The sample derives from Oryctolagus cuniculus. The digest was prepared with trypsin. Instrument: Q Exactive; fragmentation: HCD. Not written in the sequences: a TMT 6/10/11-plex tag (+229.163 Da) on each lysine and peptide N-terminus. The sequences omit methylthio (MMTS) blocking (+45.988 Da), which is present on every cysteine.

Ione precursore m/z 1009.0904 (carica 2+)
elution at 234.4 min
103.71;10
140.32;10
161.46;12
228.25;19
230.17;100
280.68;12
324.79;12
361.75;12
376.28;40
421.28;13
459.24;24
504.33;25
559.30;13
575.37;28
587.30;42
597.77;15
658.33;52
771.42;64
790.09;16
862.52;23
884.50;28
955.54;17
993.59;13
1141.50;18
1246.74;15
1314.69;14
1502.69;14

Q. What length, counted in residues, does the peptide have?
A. The peptide has 16 residues.

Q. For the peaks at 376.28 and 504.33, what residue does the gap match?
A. The two peaks differ by 128.05; this matches glutamine (Q), residue mass 128.06.

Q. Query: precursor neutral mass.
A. 2016.166 Da, which is the difference m/z − 1.00728 multiplied by 2.

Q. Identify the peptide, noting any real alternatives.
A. NDGAAILATVSSIAQK
Reliability: confident
Lower-ranked matches: none in contention

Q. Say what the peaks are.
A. [(230.17, "cleaved tag"), (376.28, "y1"), (459.24, "b2"), (504.33, "y2"), (559.30, "a4"), (575.37, "y3"), (587.30, "b4"), (658.33, "b5"), (771.42, "b6"), (862.52, "y6"), (884.50, "b7"), (955.54, "b8")]

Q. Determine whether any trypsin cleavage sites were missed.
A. It has none.